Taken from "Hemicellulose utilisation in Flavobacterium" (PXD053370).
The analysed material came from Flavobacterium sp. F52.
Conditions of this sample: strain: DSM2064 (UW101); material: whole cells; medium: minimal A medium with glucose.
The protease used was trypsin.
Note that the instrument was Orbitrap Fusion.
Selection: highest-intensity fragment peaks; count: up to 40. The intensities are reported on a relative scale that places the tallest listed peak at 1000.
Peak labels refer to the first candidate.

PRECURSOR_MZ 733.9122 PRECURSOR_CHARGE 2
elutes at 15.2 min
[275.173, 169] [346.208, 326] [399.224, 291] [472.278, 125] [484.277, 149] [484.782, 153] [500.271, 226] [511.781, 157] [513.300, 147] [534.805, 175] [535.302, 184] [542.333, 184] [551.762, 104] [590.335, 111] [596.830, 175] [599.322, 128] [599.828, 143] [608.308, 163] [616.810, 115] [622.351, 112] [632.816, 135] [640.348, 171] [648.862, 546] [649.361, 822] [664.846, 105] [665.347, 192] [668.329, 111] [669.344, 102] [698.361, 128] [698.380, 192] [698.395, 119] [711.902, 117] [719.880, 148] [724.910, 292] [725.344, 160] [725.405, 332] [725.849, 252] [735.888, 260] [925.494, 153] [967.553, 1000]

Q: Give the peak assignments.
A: 275.173 [y2 +QK]; 346.208 [y3 +A]; 542.333 [y5 +PV]; 967.553 [y9]; 484.277 [y9++]; 534.805 [y10++ +T]; 599.322 [y11++ +E]; 648.862 [y12++ +V]; 698.395 [y13++ +V]; 399.224 [b4]; 500.271 [b5 +T]; 925.494 [b9]; 511.781 [b10++ +P]; 596.830 [b12++ +VA]; 640.348 [y12-NH3++]; 472.278 [a5]; 724.910 [p-H2O++]; 725.405 [p-NH3++]; 622.351 [PKAEPV internal]; 484.782 [y9++ iso1]; 535.302 [y10++ iso1]; 599.828 [y11++ iso1]; 649.361 [y12++ iso1]

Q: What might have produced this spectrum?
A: AVVETPKAEPVAQK
Confidence in the match: 99%

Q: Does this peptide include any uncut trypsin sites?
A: Yes, 1: after K7.

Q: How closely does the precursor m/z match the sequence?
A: The m/z calculates to 733.9143, so the error is -2.9 ppm.

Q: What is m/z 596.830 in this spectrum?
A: The annotation at m/z 596.830 is b12++, which stands for the first 12 residues (AVVETPKAEPVA), charge 2+.